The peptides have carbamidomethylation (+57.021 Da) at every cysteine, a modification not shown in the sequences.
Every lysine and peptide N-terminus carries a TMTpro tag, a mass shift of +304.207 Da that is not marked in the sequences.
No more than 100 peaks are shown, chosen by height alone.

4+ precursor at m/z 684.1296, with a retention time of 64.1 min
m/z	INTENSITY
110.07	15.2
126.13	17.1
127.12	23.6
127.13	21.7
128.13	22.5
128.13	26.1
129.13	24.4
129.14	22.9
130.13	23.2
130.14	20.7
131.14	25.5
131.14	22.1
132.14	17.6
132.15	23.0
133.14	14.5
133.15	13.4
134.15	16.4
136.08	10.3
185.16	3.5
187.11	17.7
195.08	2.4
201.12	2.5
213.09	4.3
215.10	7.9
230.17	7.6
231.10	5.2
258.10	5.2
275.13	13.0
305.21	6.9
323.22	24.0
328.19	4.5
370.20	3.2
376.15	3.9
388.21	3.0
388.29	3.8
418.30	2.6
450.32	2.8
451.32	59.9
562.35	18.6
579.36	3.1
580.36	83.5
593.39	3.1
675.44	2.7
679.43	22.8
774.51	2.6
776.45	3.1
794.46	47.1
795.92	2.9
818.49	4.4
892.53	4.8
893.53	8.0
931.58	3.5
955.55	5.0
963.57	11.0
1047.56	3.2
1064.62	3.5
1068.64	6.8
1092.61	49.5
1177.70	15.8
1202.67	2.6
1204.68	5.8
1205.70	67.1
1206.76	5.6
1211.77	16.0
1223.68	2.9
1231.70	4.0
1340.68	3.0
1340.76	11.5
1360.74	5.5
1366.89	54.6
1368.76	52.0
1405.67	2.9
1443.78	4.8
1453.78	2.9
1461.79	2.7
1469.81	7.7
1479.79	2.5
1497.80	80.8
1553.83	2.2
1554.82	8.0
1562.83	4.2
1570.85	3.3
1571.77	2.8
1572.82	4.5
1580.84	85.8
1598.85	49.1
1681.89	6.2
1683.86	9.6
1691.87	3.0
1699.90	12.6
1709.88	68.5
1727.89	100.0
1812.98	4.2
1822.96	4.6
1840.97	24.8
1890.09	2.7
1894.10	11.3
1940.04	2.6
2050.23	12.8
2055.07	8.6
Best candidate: HHISIAEIYETELVDVEK
Est. probability: 99%
Precursor mass error: +0.4 ppm
Share of listed intensity explained: 82%
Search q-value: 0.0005
Source protein: Alpha-soluble NSF attachment protein (Napa, P54921)
Residues whose order the peaks leave open: H1-I5
Fragment annotation: 451.32 = y1; 580.36 = y2; 679.43 = y3; 794.46 = y4; 893.53 = y5; 892.53 = b5; 963.57 = b6; 1092.61 = b7; 1205.70 = b8; 1368.76 = b9; 1497.80 = b10; 1598.85 = b11; 1727.89 = b12; 1840.97 = b13; 1940.04 = b14; 2055.07 = b15; 562.35 = y2-H2O; 776.45 = y4-H2O; 1479.79 = b10-H2O; 1580.84 = b11-H2O; 1709.88 = b12-H2O; 1822.96 = b13-H2O; 1064.62 = a7; 1177.70 = a8; 1340.76 = a9; 1469.81 = a10; 1570.85 = a11; 1699.90 = a12; 1812.98 = a13; 187.11 = internal-VD-CO; 201.12 = internal-IS; 213.09 = internal-ET-H2O; 215.10 = internal-VD; 231.10 = internal-ET; 328.19 = internal-LVD; 110.07 = imm(H); 136.08 = imm(Y); 305.21 = tag ion; 126.13 = reporter ion; 127.12 = reporter ion; 127.13 = reporter ion; 128.13 = reporter ion; 128.13 = reporter ion; 129.13 = reporter ion; 129.14 = reporter ion; 130.13 = reporter ion; 130.14 = reporter ion; 131.14 = reporter ion; 131.14 = reporter ion; 132.14 = reporter ion; 132.15 = reporter ion; 133.14 = reporter ion; 133.15 = reporter ion; 134.15 = reporter ion

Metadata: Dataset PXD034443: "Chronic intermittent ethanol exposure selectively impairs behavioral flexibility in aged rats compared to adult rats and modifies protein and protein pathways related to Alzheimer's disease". Taxon: Rattus norvegicus. The protease here was trypsin. The peptides were measured on Q Exactive HF.